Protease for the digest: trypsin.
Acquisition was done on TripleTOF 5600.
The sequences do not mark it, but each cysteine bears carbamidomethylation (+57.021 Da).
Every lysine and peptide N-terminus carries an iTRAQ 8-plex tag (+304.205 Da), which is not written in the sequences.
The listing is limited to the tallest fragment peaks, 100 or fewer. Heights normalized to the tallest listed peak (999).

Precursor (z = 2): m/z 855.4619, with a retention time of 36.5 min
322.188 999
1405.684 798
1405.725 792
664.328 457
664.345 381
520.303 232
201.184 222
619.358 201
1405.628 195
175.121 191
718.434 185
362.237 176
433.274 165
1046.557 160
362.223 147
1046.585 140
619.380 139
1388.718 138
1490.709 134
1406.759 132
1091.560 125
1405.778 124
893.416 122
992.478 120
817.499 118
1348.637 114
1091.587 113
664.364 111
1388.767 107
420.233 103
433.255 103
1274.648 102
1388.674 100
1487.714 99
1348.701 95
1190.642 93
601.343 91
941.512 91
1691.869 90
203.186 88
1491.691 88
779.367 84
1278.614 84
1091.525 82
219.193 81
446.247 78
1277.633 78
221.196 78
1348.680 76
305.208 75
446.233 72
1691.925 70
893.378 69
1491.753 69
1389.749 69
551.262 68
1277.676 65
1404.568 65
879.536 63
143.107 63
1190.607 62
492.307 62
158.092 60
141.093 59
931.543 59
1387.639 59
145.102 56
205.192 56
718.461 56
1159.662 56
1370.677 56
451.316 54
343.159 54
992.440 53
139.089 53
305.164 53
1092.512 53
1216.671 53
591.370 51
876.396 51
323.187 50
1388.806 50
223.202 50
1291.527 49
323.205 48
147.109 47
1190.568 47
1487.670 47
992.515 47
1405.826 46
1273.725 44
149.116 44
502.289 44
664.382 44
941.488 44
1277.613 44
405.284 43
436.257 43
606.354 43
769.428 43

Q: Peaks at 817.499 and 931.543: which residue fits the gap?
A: The interval measures 114.044 and matches asparagine (N), residue mass 114.043.

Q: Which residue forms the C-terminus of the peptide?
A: R, arginine.

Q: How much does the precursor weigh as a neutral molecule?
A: Computed: 1708.909 Da. Method: (m/z − 1.00728) × 2.

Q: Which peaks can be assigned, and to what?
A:
y1 +R: 175.121
y2 +F: 322.188
y5 +GGD: 551.262
y6 +L: 664.345
y7 +D: 779.367
y8 +N: 893.416
y9 +V: 992.478
y10 +V: 1091.560
y11 +V: 1190.607
y12 +S: 1277.633
y13 +A: 1348.680
b1 +G: 362.237
b2 +A: 433.274
b3 +S: 520.303
b4 +V: 619.380
b5 +V: 718.434
b6 +V: 817.499
b7 +N: 931.543
b8 +D: 1046.585
b9 +L: 1159.662
b10 +G: 1216.671
b11 +G: 1273.725
b12 +D: 1388.718
y1-NH3: 158.092
y2-NH3: 305.164
y8-NH3: 876.396
b3-H2O: 502.289
a2: 405.284
a3: 492.307
internal NDL: 343.159

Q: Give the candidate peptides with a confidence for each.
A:
- GASVVVNDLGGDFR | firm, 99%

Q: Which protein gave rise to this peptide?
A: Ketoreductase domain-containing protein (HSD17B4, A0ABI7YHU8), residues 33 to 46.